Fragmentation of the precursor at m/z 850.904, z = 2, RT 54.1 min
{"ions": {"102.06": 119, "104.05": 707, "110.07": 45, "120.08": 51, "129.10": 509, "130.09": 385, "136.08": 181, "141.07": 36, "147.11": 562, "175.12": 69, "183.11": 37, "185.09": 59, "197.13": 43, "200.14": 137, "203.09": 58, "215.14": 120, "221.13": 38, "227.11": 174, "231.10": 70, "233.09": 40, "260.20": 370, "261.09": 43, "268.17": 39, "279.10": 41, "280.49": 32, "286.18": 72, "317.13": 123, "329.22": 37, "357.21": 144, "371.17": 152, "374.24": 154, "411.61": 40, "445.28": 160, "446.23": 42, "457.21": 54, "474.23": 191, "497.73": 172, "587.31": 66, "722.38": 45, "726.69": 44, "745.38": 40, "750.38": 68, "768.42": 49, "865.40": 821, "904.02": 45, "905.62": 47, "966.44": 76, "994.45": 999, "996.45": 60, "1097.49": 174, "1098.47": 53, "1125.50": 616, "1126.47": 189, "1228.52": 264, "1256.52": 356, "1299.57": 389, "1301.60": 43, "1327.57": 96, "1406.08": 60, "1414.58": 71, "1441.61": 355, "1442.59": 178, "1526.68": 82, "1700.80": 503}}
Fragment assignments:
ion	m/z
y1 +K	147.11
y2 +L	260.20
y3 +N	374.24
y4 +A	445.28
b4	474.23
b5 +I	587.31
b6 +Y	750.38
b7 +D	865.40
b8 +E	994.45
b8 2+	497.73
b9 +M	1125.50
b10 +M	1256.52
b11 +A	1327.57
b12 +N	1441.61
y1-H2O	129.10
y1-NH3	130.09
y3-NH3	357.21
b2-NH3	227.11
b4-NH3	457.21
a6	722.38
a9	1097.49
a11	1299.57
precursor	1700.80
internal MA	203.09
internal TE	231.10
internal EM-CO	233.09
internal EM	261.09
internal YD	279.10
internal MAN	317.13
imm E	102.06
imm M	104.05
imm Y	136.08
Possible identities:
1. SRTEIYDEMMANLK, 0.99
Mods: none
Monoisotopic mass: 1699.7909 Da
Backbone bonds with an ion: 10 of 13
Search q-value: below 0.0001
Neutral mass: 1699.793 Da

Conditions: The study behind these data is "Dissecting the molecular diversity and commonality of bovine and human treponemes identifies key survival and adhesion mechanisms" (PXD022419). Conditions of this sample: material: cell pellet. Proteins were subjected to digestion with trypsin. The instrument in this experiment was Q Exactive.